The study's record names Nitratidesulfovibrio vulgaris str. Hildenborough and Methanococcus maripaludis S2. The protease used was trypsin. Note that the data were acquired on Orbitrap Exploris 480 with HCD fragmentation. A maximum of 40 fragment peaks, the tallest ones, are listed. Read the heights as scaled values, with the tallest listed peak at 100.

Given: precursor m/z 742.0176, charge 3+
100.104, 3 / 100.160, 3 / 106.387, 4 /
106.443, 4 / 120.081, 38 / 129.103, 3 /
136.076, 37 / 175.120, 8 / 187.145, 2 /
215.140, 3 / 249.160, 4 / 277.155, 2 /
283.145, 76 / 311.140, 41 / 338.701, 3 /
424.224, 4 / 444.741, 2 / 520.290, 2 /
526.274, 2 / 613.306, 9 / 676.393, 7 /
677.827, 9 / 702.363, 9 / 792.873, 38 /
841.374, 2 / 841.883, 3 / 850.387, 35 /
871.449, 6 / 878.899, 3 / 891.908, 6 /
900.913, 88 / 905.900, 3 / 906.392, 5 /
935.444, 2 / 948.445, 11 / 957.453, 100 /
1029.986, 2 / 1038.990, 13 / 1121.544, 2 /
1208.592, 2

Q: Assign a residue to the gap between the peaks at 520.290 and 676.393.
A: The gap is 156.103, which matches arginine (R), residue mass 156.101.

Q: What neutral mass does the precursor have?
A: Mass (neutral) 2223.031 Da, computed as (m/z − 1.00728) × 3.

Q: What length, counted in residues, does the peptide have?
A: The peptide is 18 residues long.

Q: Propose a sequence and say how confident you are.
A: FYLTDTEESSYPDRTLMR, 99%

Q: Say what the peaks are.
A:
| m/z | ion |
|---|---|
| 957.453 | y(16)++ |
| 900.913 | y(15)++ |
| 283.145 | a(2)+ |
| 311.140 | b(2)+ |
| 792.873 | y(13)++ |
| 120.081 | immonium F |
| 136.076 | immonium Y |
| 850.387 | y(14)++ |
| 1038.990 | y(17)++ |
| 948.445 | y(16)-H2O++ |
| 677.827 | y(11)++ |
| 613.306 | y(10)++ |
| 175.120 | y(1)+ |
| 676.393 | y(5)+ |
| 891.908 | y(15)-H2O++ |
| 871.449 | y(7)-NH3+ |
| 424.224 | b(3)+ |
| 249.160 | internal YL-CO |
| 841.883 | y(14)-H2O++ M+1 |
| 215.140 | internal LT |
| 338.701 | y(5)++ |
| 187.145 | internal LT-CO |
| 444.741 | y(7)++ |
| 1121.544 | y(9)-NH3+ |
| 520.290 | y(4)+ |
| 841.374 | y(14)-H2O++ |
| 277.155 | internal YL |
| 1029.986 | y(17)-H2O++ |
| 526.274 | y(8)++ |